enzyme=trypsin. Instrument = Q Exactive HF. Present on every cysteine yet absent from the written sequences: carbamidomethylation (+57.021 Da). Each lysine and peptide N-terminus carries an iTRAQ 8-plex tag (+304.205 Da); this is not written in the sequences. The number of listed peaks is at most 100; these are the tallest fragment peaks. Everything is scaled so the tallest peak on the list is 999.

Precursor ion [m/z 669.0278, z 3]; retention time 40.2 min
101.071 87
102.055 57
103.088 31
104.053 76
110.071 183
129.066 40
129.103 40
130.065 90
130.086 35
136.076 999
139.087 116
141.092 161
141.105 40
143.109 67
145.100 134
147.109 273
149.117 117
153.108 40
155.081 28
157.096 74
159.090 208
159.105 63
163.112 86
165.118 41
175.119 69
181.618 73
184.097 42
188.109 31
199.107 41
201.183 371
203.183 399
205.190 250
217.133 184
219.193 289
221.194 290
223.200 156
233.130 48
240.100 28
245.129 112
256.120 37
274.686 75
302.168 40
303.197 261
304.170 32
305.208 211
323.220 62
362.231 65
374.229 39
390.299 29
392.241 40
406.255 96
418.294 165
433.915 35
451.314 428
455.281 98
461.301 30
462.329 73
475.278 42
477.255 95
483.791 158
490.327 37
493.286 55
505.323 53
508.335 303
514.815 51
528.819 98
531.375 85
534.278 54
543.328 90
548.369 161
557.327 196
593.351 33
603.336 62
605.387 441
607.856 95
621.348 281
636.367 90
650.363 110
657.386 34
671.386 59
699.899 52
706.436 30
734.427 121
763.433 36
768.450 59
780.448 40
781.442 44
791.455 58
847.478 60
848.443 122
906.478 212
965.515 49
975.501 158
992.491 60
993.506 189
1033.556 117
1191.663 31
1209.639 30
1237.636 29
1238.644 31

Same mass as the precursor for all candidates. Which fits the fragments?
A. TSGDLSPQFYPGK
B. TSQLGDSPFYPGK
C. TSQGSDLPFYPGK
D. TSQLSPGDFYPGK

Answer: B
A count of matched b and y ions gives 8 for A, 13 for B, 10 for C and 10 for D.

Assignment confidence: confident, 99%
Marked peaks:
451.314 → y1
508.335 → y2
605.387 → y3
303.197 → y3++
768.450 → y4
406.255 → b1
493.286 → b2
621.348 → b3
734.427 → b4
791.455 → b5
906.478 → b6
993.506 → b7
1237.636 → b9
490.327 → y2-H2O
475.278 → b2-H2O
603.336 → b3-H2O
975.501 → b7-H2O
593.351 → a3
706.436 → a4
965.515 → a7
1209.639 → a9
101.071 → imm Q
136.076 → imm Y
305.208 → cleaved tag
1238.644 → b9 isotope